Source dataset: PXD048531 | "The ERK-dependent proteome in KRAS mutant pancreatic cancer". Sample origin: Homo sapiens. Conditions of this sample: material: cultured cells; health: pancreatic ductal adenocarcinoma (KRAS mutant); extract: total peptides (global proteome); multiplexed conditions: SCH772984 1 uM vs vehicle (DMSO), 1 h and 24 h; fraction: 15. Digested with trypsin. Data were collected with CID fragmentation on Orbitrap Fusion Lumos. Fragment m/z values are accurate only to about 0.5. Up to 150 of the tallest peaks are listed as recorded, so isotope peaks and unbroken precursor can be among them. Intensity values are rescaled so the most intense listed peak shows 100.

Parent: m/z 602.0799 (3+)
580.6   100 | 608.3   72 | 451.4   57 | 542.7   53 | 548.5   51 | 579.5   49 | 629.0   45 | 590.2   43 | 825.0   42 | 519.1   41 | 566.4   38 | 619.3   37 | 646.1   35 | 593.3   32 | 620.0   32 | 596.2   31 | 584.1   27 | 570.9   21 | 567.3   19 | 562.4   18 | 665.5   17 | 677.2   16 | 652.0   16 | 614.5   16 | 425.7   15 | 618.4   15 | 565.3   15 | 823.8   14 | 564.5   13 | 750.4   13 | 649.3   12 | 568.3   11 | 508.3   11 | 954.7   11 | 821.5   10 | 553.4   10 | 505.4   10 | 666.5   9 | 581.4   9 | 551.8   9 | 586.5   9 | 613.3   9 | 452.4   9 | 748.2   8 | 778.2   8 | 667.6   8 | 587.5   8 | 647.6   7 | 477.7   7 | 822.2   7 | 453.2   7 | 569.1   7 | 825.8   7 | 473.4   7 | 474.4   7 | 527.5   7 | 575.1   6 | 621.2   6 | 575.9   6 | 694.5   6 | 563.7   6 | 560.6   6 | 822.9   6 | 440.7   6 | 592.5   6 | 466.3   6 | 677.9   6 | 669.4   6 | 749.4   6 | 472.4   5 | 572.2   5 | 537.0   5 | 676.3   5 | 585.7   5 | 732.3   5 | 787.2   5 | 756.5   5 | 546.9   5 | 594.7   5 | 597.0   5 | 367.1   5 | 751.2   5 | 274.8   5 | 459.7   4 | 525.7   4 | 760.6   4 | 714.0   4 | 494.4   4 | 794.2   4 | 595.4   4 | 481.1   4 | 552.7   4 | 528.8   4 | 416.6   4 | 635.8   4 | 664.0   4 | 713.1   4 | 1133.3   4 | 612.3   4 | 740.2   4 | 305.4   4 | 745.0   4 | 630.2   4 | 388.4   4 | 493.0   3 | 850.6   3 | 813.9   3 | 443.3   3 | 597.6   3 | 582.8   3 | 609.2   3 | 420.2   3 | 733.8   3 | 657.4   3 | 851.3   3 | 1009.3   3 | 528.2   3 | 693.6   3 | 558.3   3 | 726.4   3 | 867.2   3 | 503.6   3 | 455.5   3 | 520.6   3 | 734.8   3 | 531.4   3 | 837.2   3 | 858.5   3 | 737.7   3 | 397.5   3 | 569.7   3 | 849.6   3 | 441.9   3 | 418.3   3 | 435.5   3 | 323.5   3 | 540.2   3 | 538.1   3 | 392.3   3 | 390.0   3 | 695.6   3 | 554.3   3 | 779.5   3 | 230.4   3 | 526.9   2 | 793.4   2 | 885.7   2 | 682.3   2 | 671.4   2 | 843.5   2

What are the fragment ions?
451.4 (y1 +K(tmtpro)) | 548.5 (y2 +P) | 760.6 (y4 +IV) | 954.7 (y6 +PP) | 418.3 (b1 +(tmtpro)-L) | 850.6 (b2 +K(tmtpro)) | 425.7 (b2 2+) | 579.5 (b5 2+ +PPI) | 629.0 (b6 2+ +V) | 620.0 (b6-H2O 2+) | 596.2 (p-H2O 3+) | 452.4 (y1 iso1)

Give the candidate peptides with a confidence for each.
(tmtpro)-LK(tmtpro)PPIVPK(tmtpro) - 95%

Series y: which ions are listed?
y1, y2, y4 and y6.

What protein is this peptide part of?
cAMP-dependent protein kinase catalytic subunit PRKX (PRKX, P51817), residues 316 to 323.

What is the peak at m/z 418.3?
The ion b1 accounts for m/z 418.3: the first residue (L), charge 1+.